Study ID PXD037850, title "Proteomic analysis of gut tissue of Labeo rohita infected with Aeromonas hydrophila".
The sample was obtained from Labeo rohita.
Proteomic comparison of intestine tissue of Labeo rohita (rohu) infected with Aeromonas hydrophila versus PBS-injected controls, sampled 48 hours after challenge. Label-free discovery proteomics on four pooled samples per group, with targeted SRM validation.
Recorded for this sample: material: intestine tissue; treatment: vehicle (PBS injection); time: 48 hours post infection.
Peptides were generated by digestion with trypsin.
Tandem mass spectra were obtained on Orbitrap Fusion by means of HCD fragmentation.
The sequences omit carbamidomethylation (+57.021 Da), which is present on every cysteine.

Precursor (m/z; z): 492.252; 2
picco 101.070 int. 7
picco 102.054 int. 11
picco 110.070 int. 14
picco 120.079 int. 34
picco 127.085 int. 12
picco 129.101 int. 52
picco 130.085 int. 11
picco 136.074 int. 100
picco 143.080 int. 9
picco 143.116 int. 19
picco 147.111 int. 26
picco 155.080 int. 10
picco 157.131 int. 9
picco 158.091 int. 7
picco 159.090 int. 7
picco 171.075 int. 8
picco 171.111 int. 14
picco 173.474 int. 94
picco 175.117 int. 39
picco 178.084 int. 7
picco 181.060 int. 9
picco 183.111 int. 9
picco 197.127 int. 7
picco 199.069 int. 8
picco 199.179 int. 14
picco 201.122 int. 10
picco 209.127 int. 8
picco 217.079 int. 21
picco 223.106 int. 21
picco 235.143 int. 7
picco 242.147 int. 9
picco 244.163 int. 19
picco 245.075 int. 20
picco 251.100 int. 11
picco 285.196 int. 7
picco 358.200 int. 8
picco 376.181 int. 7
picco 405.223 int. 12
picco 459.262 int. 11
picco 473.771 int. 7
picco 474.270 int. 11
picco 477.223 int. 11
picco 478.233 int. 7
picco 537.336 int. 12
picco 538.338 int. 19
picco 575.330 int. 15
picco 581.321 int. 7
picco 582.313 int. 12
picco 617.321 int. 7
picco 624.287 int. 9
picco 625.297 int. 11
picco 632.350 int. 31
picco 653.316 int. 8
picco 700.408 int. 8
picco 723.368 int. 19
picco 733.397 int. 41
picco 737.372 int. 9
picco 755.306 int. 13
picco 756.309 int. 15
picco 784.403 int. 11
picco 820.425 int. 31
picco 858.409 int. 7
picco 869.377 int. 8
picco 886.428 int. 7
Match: YSTGGIVMR
Confidence: 0.99
Alternative assignments: -
PTMs: none; Formula: C42H70N12O13S; Calculated monoisotopic mass: 982.4906 Da; Bond coverage: 6 of 8; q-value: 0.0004; Order not fixed by the main ion series: G5-I6, V7-M8
What each peak is:
picco 101.070 int. 7 (?)
picco 102.054 int. 11 (?)
picco 110.070 int. 14 (?)
picco 120.079 int. 34 (?)
picco 127.085 int. 12 (?)
picco 129.101 int. 52 (?)
picco 130.085 int. 11 (?)
picco 136.074 int. 100 (imm. Y)
picco 143.080 int. 9 (?)
picco 143.116 int. 19 (?)
picco 147.111 int. 26 (?)
picco 155.080 int. 10 (?)
picco 157.131 int. 9 (?)
picco 158.091 int. 7 (y1-NH3)
picco 159.090 int. 7 (?)
picco 171.075 int. 8 (?)
picco 171.111 int. 14 (?)
picco 173.474 int. 94 (?)
picco 175.117 int. 39 (y1)
picco 178.084 int. 7 (?)
picco 181.060 int. 9 (?)
picco 183.111 int. 9 (?)
picco 197.127 int. 7 (?)
picco 199.069 int. 8 (?)
picco 199.179 int. 14 (?)
picco 201.122 int. 10 (?)
picco 209.127 int. 8 (?)
picco 217.079 int. 21 (?)
picco 223.106 int. 21 (a2)
picco 235.143 int. 7 (?)
picco 242.147 int. 9 (?)
picco 244.163 int. 19 (?)
picco 245.075 int. 20 (?)
picco 251.100 int. 11 (b2)
picco 285.196 int. 7 (?)
picco 358.200 int. 8 (y7-H2O^2+)
picco 376.181 int. 7 (?)
picco 405.223 int. 12 (y3)
picco 459.262 int. 11 (?)
picco 473.771 int. 7 (?)
picco 474.270 int. 11 (?)
picco 477.223 int. 11 (?)
picco 478.233 int. 7 (?)
picco 537.336 int. 12 (?)
picco 538.338 int. 19 (?)
picco 575.330 int. 15 (y5)
picco 581.321 int. 7 (?)
picco 582.313 int. 12 (?)
picco 617.321 int. 7 (?)
picco 624.287 int. 9 (?)
picco 625.297 int. 11 (?)
picco 632.350 int. 31 (y6)
picco 653.316 int. 8 (?)
picco 700.408 int. 8 (?)
picco 723.368 int. 19 (?)
picco 733.397 int. 41 (y7)
picco 737.372 int. 9 (?)
picco 755.306 int. 13 (?)
picco 756.309 int. 15 (?)
picco 784.403 int. 11 (?)
picco 820.425 int. 31 (y8)
picco 858.409 int. 7 (?)
picco 869.377 int. 8 (?)
picco 886.428 int. 7 (?)